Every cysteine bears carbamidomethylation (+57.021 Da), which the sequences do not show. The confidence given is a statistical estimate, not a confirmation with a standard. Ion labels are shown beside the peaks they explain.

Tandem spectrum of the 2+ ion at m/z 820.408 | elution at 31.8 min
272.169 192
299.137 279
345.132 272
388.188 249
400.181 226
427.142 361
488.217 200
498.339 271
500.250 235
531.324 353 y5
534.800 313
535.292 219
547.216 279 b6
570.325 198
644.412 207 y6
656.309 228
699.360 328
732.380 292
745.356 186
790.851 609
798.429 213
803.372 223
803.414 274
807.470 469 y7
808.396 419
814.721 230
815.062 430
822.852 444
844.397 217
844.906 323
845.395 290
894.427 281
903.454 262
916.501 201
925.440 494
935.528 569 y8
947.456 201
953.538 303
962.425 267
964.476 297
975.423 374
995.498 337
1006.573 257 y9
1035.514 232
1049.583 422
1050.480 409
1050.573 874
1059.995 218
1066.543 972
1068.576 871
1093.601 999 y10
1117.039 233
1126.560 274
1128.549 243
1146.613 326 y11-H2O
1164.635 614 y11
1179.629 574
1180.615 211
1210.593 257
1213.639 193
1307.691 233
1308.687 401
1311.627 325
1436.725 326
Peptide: ASGEMASAQYITAALR
Est. probability: 0.90
Chemical formula: C69H114N20O24S | Monoisotopic mass: 1638.8036 Da | Bond coverage: 7 of 15 | Source protein: Ubiquitin carboxyl-terminal hydrolase 14 (Usp14, Q9JMA1) | Taxon: Mus musculus

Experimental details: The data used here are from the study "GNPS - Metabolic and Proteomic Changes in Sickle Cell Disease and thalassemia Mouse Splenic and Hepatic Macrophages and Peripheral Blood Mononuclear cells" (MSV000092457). The sample comes from Mus musculus. Recorded for this sample: material: spleen macrophages; health: beta-thalassemia; genotype: Hbbth3/+ (heterozygous beta1/beta2 globin deletion). Peptides were generated by digestion with trypsin. The instrument used was timsTOF Pro 2.